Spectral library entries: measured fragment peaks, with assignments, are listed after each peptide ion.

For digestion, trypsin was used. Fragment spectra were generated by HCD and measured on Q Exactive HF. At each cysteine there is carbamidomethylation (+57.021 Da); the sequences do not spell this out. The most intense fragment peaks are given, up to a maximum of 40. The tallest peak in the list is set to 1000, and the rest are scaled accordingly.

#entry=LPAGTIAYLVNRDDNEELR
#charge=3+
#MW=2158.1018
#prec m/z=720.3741
[120.0805, 84]
[129.1022, 55]
[136.0755, 111] (imm Y)
[141.1020, 224] (internal PA-CO)
[147.1127, 35]
[169.0969, 175] (internal PA)
[175.1188, 103] (y1)
[183.1489, 162] (a2)
[185.1646, 62]
[211.1439, 126] (b2)
[226.1184, 95] (internal PAG)
[282.1812, 29] (b3)
[288.2027, 165] (y2)
[309.1556, 69]
[327.1665, 77] (internal PAGT)
[417.2451, 30] (y3)
[422.2399, 45] (b5-H2O)
[440.2511, 35] (b5)
[611.7950, 31]
[630.3027, 32] (y10++)
[660.3304, 111] (y5)
[676.6770, 70]
[682.6802, 254] (y18+++)
[686.8440, 53] (y11++)
[768.3761, 163] (y12++)
[775.3560, 49] (y6)
[803.8946, 402] (y13++)
[860.4367, 249] (y14++)
[910.9602, 146] (y15++)
[930.4669, 49] (y16-H2O++)
[939.4704, 732] (y16++)
[965.9850, 72] (y17-H2O++)
[974.9885, 1000] (y17++)
[979.9788, 33]
[1015.0150, 27]
[1023.5168, 270] (y18++)
[1143.5061, 32] (y9-NH3)
[1242.5612, 29] (y10-NH3)
[1289.6476, 32]
[1590.7513, 29]
END
Certainty: confident

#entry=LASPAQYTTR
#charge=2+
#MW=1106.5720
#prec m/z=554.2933
[120.0807, 154]
[129.1022, 387]
[136.0756, 1000] (imm Y)
[141.1020, 106] (internal PA-CO)
[143.1178, 129]
[147.1128, 132]
[157.0971, 128] (internal SP-CO)
[157.1335, 385] (a2)
[159.0768, 77] (internal AS)
[159.1124, 132]
[169.0970, 114] (internal PA)
[175.1189, 261] (y1)
[185.0939, 130] (internal SP)
[185.1283, 531] (b2)
[209.1397, 256]
[223.1078, 267]
[237.1348, 316]
[238.1177, 195]
[265.1183, 175] (internal YT)
[272.1600, 117] (b3)
[283.1424, 120]
[288.2033, 175]
[293.1128, 76]
[297.1558, 98] (internal PAQ)
[377.2146, 110] (y3)
[418.7164, 580] (y7++)
[462.2333, 171] (y8++)
[535.2286, 83]
[536.2346, 140]
[540.2778, 348] (y4)
[557.3032, 152]
[651.2628, 76]
[668.3367, 496] (y5)
[739.3731, 455] (y6)
[813.3205, 82]
[814.3215, 181]
[836.4271, 786] (y7)
[923.4578, 484] (y8)
[967.5274, 77]
[994.4966, 232] (y9)
END
Certainty: confident

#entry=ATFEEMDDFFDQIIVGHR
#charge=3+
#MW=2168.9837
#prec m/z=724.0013
[120.0807, 1000] (imm F)
[129.1021, 140]
[130.0652, 61]
[136.0755, 337]
[145.0972, 81] (a2)
[147.1124, 79]
[157.1332, 58]
[159.0916, 115]
[171.0766, 89]
[173.0919, 91] (b2)
[175.1188, 176] (y1)
[177.1020, 269]
[183.1487, 90]
[197.1290, 56]
[201.1235, 69]
[205.0975, 136]
[212.1024, 157]
[228.1346, 78]
[249.1230, 87]
[282.1816, 68]
[288.1338, 89]
[306.1444, 56]
[369.1998, 135] (y3)
[468.2674, 105] (y4)
[581.3522, 152] (y5)
[694.4454, 65]
[706.3748, 94]
[745.4587, 72]
[784.9634, 237]
[822.5015, 61] (y7)
[859.5003, 167]
[890.5128, 129]
[937.5228, 96] (y8)
[972.5821, 144]
[1084.5844, 84] (y9)
[1085.6632, 141]
[1156.7200, 131]
[1287.7419, 120]
[1358.7799, 174]
[1568.9120, 92]
END
Certainty: confident

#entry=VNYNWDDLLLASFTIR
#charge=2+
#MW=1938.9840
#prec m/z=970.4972
[120.0805, 69] (imm F)
[136.0755, 259] (imm Y)
[159.0914, 126] (imm W)
[169.0972, 95]
[175.1186, 220] (y1)
[186.1237, 62] (a2)
[197.0921, 127] (b2-NH3)
[214.1183, 771] (b2)
[233.0915, 53]
[250.1183, 137] (internal NY-CO)
[273.1346, 64] (internal NW-CO)
[278.1131, 292] (internal NY)
[288.2019, 63] (y2)
[301.1290, 69] (internal NW)
[377.1810, 171] (b3)
[389.2495, 123] (y3)
[392.1552, 88] (internal NYN)
[429.1758, 62]
[474.1965, 66] (b4-NH3)
[491.2238, 104] (b4)
[531.1808, 58] (internal NWDD)
[536.3187, 151] (y4)
[623.3501, 463] (y5)
[632.2802, 79]
[694.3870, 793] (y6)
[807.4730, 906] (y7)
[890.3304, 61] (b7-NH3)
[920.5568, 680] (y8)
[953.4733, 55]
[961.9838, 127] (precursor-NH3++)
[1003.4151, 61] (b8-NH3)
[1033.6410, 389] (y9)
[1148.6658, 509] (y10)
[1263.6917, 1000] (y11)
[1449.7737, 653] (y12)
[1546.7905, 86] (y13-NH3)
[1563.8158, 427] (y13)
[1726.8907, 141] (y14)
[1727.8677, 110]
[1851.9015, 82]
END
Certainty: confident

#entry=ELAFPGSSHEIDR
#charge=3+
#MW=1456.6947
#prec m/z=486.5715
[120.0806, 924] (imm F)
[129.1021, 148]
[136.0755, 268]
[147.1124, 75]
[155.0812, 114] (internal PG)
[175.1186, 250] (y1)
[183.1128, 44]
[185.1640, 45]
[187.1439, 59]
[191.1176, 152] (internal AF-CO)
[197.1281, 147]
[201.1227, 74]
[215.1387, 400] (a2)
[219.1127, 81] (internal AF)
[225.1227, 57] (b2-H2O)
[242.1135, 44] (internal PGS)
[243.1339, 115] (b2)
[267.1155, 81]
[268.1647, 56]
[296.1606, 59] (b3-H2O)
[333.1612, 130]
[335.1693, 63] (y5++)
[403.2289, 85] (y3)
[422.2006, 84] (y7++)
[450.7119, 258] (y8++)
[490.2332, 125] (y9-H2O++)
[499.2376, 1000] (y9++)
[499.7323, 403]
[532.2714, 138] (y4)
[565.3108, 176]
[572.7686, 56] (y10++)
[614.8452, 123]
[669.3317, 115] (y5)
[678.3592, 114]
[706.3339, 74]
[756.3599, 94] (y6)
[823.3575, 48]
[843.3946, 111] (y7)
[900.4151, 296] (y8)
[997.4688, 163] (y9)
END
Certainty: confident